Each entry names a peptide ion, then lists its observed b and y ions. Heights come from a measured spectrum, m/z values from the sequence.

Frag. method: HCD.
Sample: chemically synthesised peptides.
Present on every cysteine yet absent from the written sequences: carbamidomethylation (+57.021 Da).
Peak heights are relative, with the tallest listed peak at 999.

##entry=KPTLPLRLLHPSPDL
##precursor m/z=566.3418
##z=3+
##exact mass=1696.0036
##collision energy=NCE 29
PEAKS
344.182/999 y3
585.380/679 b10++
784.962/549 y14++
677.422/509 b12++
528.266/300 y5
736.435/110 y13++
783.462/90 b14++
226.155/60 b2
431.214/60 y4
132.102/50 y1
247.129/50 y2
516.850/50 b9++
629.369/50 y11++
440.287/40 b4
633.906/40 b11++
665.325/40 y6
1032.693/40 b9
1169.752/30 b10
685.911/20 y12++
1257.731/20 y11

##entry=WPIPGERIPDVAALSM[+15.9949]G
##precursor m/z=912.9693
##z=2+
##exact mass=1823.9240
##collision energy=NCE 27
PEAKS
397.223/999 b3
1428.715/901 y14
310.107/588 y3
701.878/450 b13++
284.139/353 b2
223.075/333 y2
758.420/294 b14++
1515.832/294 b14
714.861/274 y14++
801.936/235 b15++
1402.748/215 b13
1331.711/196 b12
423.191/176 y4
819.930/137 y16++
1161.605/137 b10
494.228/118 y5
771.403/118 y15++
875.453/118 b16++
1541.799/118 y15
666.359/98 b12++
876.413/98 y9
949.525/98 b8
1260.674/98 b11
565.265/78 y6
1145.598/59 y11
1602.864/59 b15
581.306/39 b10++
664.333/39 y7
836.441/39 b7
630.840/20 b11++
1638.852/20 y16

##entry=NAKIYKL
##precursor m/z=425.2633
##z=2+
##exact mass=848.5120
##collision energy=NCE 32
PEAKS
260.197/999 y2
427.266/999 b4
423.260/819 y3
664.439/809 y5
132.102/709 y1
536.344/569 y4
590.330/539 b5
186.087/420 b2
314.182/410 b3
368.242/390 y6++
735.476/370 y6
332.723/310 y5++
718.425/80 b6

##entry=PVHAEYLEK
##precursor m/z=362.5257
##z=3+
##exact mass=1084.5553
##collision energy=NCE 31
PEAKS
147.113/999 y1
334.187/809 b3
534.267/649 b5
697.330/569 b6
389.239/470 y3
276.155/410 y2
445.224/380 y7++
552.303/300 y4
267.637/290 b5++
405.224/280 b4
167.597/240 b3++
752.383/210 y6
681.345/120 y5
203.116/110 b4++
494.759/100 y8++
349.169/80 b6++
197.128/40 b2

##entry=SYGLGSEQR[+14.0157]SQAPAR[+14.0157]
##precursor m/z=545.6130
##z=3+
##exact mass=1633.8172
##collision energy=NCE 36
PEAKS
692.868/999 y13++
607.815/619 y11++
308.124/170 b3
471.267/150 y8++
664.357/150 y12++
251.103/140 b2
189.135/110 y1
643.352/90 y6
579.305/80 y10++
357.224/50 y3
428.262/30 y4
535.789/30 y9++
556.320/20 y5
774.400/20 y14++
407.238/10 y7++

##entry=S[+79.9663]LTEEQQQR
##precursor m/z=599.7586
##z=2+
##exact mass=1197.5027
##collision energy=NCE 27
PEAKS
688.337/999 y5
817.380/899 y6
918.428/799 y7
559.295/519 y4
459.717/360 y7++
175.119/340 y1
431.236/330 y3
382.137/280 b3
281.090/230 b2
303.178/230 y2

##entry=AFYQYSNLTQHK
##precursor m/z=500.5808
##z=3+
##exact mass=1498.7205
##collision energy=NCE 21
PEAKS
641.315/999 y10++
219.113/160 b2
559.783/130 y9++
495.754/90 y8++
714.849/80 y11++
990.500/40 y8
513.278/30 y4
382.176/20 b3
414.222/20 y7++
827.437/20 y7